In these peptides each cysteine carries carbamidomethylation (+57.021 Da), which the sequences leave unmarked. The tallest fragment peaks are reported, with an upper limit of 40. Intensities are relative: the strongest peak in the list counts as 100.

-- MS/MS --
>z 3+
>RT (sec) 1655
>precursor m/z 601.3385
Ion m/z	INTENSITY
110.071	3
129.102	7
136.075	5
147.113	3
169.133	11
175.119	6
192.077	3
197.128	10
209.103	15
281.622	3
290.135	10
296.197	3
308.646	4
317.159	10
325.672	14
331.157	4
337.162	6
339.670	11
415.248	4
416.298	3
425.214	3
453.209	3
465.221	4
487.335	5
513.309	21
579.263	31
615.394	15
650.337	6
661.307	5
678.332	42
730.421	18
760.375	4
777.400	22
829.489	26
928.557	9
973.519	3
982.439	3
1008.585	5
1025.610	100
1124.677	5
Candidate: AHQQNVVPVVDQAIKR (very high, 99%)
Modifications: none
Calculated mass: 1800.9959 Da
Mass error: -1.2 ppm
Bond coverage: 13 of 15
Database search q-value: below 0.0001
Organism: Prevotella intermedia
Order taken from the database: A1-H2, I14-K15
Identified fragments:
110.07	immonium H
169.13	int. VP-CO
175.12	y1
197.13	int. VP
209.10	b2
281.62	b5-NH3²⁺
290.14	b5²⁺
296.20	int. VVP
331.16	b6-NH3²⁺
337.16	b3
339.67	b6²⁺
415.25	y7²⁺
416.30	y3
465.22	b4
487.34	y4
513.31	y9²⁺
579.26	b5
615.39	y5
650.34	a6
661.31	b6-NH3
678.33	b6
730.42	y6
760.38	b7-NH3
777.40	b7
829.49	y7
928.56	y8
973.52	b9
1008.59	y9-NH3
1025.61	y9
1124.68	y10

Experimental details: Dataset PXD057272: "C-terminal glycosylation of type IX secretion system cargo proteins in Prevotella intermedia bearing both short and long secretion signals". The sample was obtained from Prevotella intermedia ATCC 25611 = DSM 20706. The study characterises C-terminal glycosylation and signal cleavage of type IX secretion system cargo proteins in Prevotella intermedia, which carry short or long C-terminal signal domains. Membrane and outer membrane vesicle fractions were partially deglycosylated, separated by SDS-PAGE into gel segments and analysed by LC-MS/MS; culture fluid proteins below 10 kDa were analysed to locate cleavage sites. The protease here was trypsin. The instrument was Orbitrap Fusion Lumos.